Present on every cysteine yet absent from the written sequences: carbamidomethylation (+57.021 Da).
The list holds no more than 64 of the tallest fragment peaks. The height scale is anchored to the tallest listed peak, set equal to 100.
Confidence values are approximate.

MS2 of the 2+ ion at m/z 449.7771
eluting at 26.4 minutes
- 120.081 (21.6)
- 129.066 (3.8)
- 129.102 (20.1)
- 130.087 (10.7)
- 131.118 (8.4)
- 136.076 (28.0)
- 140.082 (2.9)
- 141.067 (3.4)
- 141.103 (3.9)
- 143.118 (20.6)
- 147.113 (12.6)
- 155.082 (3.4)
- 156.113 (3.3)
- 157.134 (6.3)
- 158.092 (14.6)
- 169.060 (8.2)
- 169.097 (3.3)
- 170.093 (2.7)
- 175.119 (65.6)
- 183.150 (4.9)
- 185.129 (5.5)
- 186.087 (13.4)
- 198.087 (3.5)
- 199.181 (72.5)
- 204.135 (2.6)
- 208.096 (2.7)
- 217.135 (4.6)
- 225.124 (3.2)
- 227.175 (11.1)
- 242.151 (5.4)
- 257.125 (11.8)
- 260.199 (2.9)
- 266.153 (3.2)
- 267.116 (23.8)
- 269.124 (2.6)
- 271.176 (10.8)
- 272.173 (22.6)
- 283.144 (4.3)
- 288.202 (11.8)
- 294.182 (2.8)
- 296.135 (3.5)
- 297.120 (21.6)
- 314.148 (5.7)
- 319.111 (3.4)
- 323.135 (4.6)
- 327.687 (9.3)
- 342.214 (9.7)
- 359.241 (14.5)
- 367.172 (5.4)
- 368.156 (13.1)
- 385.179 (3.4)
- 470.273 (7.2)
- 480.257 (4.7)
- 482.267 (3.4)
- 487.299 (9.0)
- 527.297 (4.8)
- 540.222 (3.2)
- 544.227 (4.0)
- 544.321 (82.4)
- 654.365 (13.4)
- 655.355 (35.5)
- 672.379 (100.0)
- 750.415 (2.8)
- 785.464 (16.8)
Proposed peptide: LLQGQALR (99%)
Elemental formula: C39H71N13O11
Monoisotopic mass: 897.5396 Da
Bonds covered: 7 of 7
Species: Proteus mirabilis
Precursor neutral mass: 897.540 Da
Stretches of unproven order: none
Identified fragments:
- 120.081 (21.6) (?)
- 129.066 (3.8) (?)
- 129.102 (20.1) (?)
- 130.087 (10.7) (?)
- 131.118 (8.4) (?)
- 136.076 (28.0) (?)
- 140.082 (2.9) (?)
- 141.067 (3.4) (?)
- 141.103 (3.9) (?)
- 143.118 (20.6) (?)
- 147.113 (12.6) (?)
- 155.082 (3.4) (?)
- 156.113 (3.3) (?)
- 157.134 (6.3) (internal AL-CO)
- 158.092 (14.6) (y1-NH3)
- 169.060 (8.2) (?)
- 169.097 (3.3) (?)
- 170.093 (2.7) (?)
- 175.119 (65.6) (y1)
- 183.150 (4.9) (?)
- 185.129 (5.5) (internal AL)
- 186.087 (13.4) (internal QG)
- 198.087 (3.5) (?)
- 199.181 (72.5) (a2)
- 204.135 (2.6) (?)
- 208.096 (2.7) (?)
- 217.135 (4.6) (?)
- 225.124 (3.2) (?)
- 227.175 (11.1) (b2)
- 242.151 (5.4) (internal LQ)
- 257.125 (11.8) (internal GQA)
- 260.199 (2.9) (?)
- 266.153 (3.2) (?)
- 267.116 (23.8) (?)
- 269.124 (2.6) (?)
- 271.176 (10.8) (y2-NH3)
- 272.173 (22.6) (?)
- 283.144 (4.3) (?)
- 288.202 (11.8) (y2)
- 294.182 (2.8) (?)
- 296.135 (3.5) (?)
- 297.120 (21.6) (?)
- 314.148 (5.7) (internal QGQ)
- 319.111 (3.4) (?)
- 323.135 (4.6) (?)
- 327.687 (9.3) (?)
- 342.214 (9.7) (y3-NH3)
- 359.241 (14.5) (y3)
- 367.172 (5.4) (?)
- 368.156 (13.1) (?)
- 385.179 (3.4) (?)
- 470.273 (7.2) (y4-NH3)
- 480.257 (4.7) (?)
- 482.267 (3.4) (?)
- 487.299 (9.0) (y4)
- 527.297 (4.8) (y5-NH3)
- 540.222 (3.2) (?)
- 544.227 (4.0) (?)
- 544.321 (82.4) (y5)
- 654.365 (13.4) (?)
- 655.355 (35.5) (y6-NH3)
- 672.379 (100.0) (y6)
- 750.415 (2.8) (?)
- 785.464 (16.8) (y7)

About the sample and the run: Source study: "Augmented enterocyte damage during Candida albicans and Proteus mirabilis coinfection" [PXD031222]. Organisms in this study: Candida albicans and Proteus mirabilis HI4320. Sample details: strain: HI4320; medium: KBM cell culture medium; treatment: none (unconditioned medium); time: 5 h. The proteins were cleaved with trypsin. Spectra from Q Exactive HF.